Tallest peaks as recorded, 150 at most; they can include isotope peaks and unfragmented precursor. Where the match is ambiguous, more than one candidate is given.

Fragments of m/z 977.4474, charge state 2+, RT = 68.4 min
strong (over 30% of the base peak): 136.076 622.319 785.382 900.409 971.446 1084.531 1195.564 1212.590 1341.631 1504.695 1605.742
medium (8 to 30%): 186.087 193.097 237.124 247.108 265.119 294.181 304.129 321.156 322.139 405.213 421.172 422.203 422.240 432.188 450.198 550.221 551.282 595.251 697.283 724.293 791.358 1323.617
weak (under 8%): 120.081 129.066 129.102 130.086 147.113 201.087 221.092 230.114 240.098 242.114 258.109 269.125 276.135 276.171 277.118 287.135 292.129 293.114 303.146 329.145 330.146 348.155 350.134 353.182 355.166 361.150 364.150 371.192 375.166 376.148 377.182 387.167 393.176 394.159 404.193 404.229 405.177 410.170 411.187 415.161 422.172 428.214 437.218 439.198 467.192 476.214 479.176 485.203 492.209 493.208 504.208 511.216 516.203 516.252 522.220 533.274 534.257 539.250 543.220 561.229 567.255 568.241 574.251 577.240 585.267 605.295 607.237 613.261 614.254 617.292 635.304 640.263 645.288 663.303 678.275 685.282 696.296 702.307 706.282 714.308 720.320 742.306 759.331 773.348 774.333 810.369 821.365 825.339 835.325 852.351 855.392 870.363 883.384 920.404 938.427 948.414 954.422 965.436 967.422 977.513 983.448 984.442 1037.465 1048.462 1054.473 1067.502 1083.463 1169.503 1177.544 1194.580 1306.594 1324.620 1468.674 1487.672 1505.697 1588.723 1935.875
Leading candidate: GAGYTYEQLADYAEQFK
Estimated confidence: 99%
Monoisotopic mass: 1952.8792 Da
Error: +0.5 ppm
Share of listed intensity explained: 80%
Backbone bonds with an ion: 15 of 16
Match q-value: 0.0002
Stretches of unproven order: G1-A2
Assignments:
| m/z | ion |
|---|---|
| 971.446 | y8 |
| 1341.631 | y11 |
| 1084.531 | y9 |
| 1504.695 | y12 |
| 136.076 | imm. Y |
| 900.409 | y7 |
| 785.382 | y6 |
| 1212.590 | y10 |
| 1605.742 | y13 |
| 1195.564 | y10-17 |
| 622.319 | y5 |
| 551.282 | y4 |
| 432.188 | b5-18 |
| 193.097 | int. GY-28 |
| 422.240 | y3 |
| 1323.617 | y11-18 |
| 294.181 | y2 |
| 265.119 | int. YT |
| 304.129 | int. GYT-18 |
| 450.198 | b5 |
| 421.172 | int. YEQ |
| 595.251 | b6-18 |
| 422.203 | a5 |
| 405.213 | y3-17 |
| 237.124 | int. YT-28 |
| 724.293 | b7-18 |
| 186.087 | b3 |
| 247.108 | int. YT-18 |
| 322.139 | int. GYT |
| 404.229 | y3-18 |
| 147.113 | y1 |
| 258.109 | int. EQ |
| 405.177 | int. EQF |
| 954.422 | y8-17 |
| 1487.672 | y12-17 |
| 293.114 | int. YE |
| 585.267 | a6 |
| 350.134 | int. ADY |
| 1588.723 | y13-17 |
| 852.351 | b8-18 |
| 1194.580 | y10-18 |
| 522.220 | int. TYEQ |
| 742.306 | b7 |
| 129.066 | b2 |
| 533.274 | y4-18 |
| 129.102 | y1-18 |
| 534.257 | y4-17 |
| 394.159 | int. TYE |
| 883.384 | y7-17 |
| 221.092 | int. GY |
| 613.261 | b6 |
| 965.436 | b9-18 |
| 329.145 | int. AEQ |
| 387.167 | int. EQF-18 |
| 240.098 | int. EQ-18 |
| 1067.502 | y9-17 |
| 130.086 | y1-17 |
| 353.182 | int. EQL-18 |
| 1324.620 | y11-18 M+1 |
| 120.081 | imm. F |
| 870.363 | b8 |
| 479.176 | int. DYAE |
| 393.176 | int. AGYT |
| 714.308 | a7 |
| 605.295 | y5-17 |
| 983.448 | b9 |
| 1505.697 | y12 M+1 |
| 492.209 | int. YAEQ |
| 292.129 | int. AGY |
| 364.150 | int. YAE |
| 276.135 | int. QF |
| 1169.503 | b11 |
| 376.148 | int. TYE-18 |
| 201.087 | int. AE |
| 276.171 | y2-18 |
| 476.214 | int. AEQF |
| 1037.465 | b10-17 |
| 428.214 | int. QLAD |
| 485.203 | int. GYTY |
| 422.172 | int. YEQ M+1 |
| 230.114 | int. EQ-28 |
| 371.192 | int. EQL |

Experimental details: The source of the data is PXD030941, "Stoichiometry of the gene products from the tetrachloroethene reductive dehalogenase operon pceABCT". Enzyme used for proteolysis: trypsin. Data were collected on Orbitrap Exploris 480.